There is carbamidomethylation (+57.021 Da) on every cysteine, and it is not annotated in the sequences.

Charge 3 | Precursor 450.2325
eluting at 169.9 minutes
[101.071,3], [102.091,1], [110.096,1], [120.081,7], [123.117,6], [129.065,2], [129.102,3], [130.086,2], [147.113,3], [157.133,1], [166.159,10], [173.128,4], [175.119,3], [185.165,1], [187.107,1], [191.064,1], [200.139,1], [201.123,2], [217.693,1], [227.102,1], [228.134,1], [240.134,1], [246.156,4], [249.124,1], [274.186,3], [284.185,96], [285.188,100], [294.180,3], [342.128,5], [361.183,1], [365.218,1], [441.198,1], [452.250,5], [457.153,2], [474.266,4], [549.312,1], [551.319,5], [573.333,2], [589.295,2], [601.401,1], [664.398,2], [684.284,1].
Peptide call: GADPEDVIVSAFK picked at isotope +1, 90%
Molecular formula: C60H94N14O21
Theoretical neutral mass: 1346.6718 Da
Precursor neutral mass: 1347.676 Da (M+1 peak)
Peaks accounted for: a2 = 101.071, imm. F = 120.081, b2 = 129.065, y1-H2O = 129.102, y1-NH3 = 130.086, y1 = 147.113, y2 = 294.180, y3 = 365.218, y4 = 452.250, y5 = 551.319, y6 = 664.398, b7 = 684.284

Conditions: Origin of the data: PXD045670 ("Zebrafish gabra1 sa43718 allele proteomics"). The sample was prepared from Danio rerio. Sample details: material: whole brain homogenate. Proteolytic enzyme: trypsin. What were the spectra measured on? Q Exactive.